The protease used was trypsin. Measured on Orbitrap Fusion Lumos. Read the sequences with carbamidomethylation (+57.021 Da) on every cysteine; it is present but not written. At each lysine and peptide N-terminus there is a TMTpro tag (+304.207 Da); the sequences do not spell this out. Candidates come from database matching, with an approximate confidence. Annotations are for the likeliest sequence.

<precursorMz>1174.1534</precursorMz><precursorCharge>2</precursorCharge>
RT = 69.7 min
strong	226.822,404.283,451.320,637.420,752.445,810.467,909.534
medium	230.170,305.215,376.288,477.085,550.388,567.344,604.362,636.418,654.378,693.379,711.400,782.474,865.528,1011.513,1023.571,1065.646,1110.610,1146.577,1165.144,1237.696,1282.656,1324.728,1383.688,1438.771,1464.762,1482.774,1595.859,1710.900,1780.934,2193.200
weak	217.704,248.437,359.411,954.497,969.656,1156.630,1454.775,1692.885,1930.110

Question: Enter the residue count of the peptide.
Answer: It contains 17 residues.

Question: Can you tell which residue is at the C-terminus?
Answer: Lysine [K].

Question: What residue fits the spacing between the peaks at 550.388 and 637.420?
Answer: The gap comes to 87.032. The residue that fits is serine (S), residue mass 87.032.

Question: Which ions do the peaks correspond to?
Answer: {"y1": 451.320, "y2": 550.388, "y3": 637.420, "y4": 752.445, "y5": 865.528, "y7": 1065.646, "y9": 1237.696, "y10": 1324.728, "y11": 1438.771, "b1": 404.283, "b2": 567.344, "b3": 654.378, "b4": 711.400, "b5": 810.467, "b6": 909.534, "b7": 1023.571, "b8": 1110.610, "b10": 1282.656, "b12": 1482.774, "b13": 1595.859, "b14": 1710.900, "b12-H2O": 1464.762, "b14-H2O": 1692.885, "a1": 376.288, "a5": 782.474, "a12": 1454.775, "precursor-H2O++": 1165.144, "intact tag": 305.215}

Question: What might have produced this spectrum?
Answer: {"VYSGVVNSGDTVLN[+0.9840]SVK": "99%"}

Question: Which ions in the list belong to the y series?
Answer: y1, y2, y3, y4, y5, y7, y9, y10 and y11.

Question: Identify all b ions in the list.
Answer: b1, b2, b3, b4, b5, b6, b7, b8, b10, b12, b13 and b14.

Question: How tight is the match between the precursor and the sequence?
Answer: m/z (calc) = 1174.1537; error = -0.2 ppm.

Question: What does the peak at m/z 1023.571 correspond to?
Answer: Ion b7 is the peak at m/z 1023.571: the first 7 residues (VYSGVVN), charge 1+.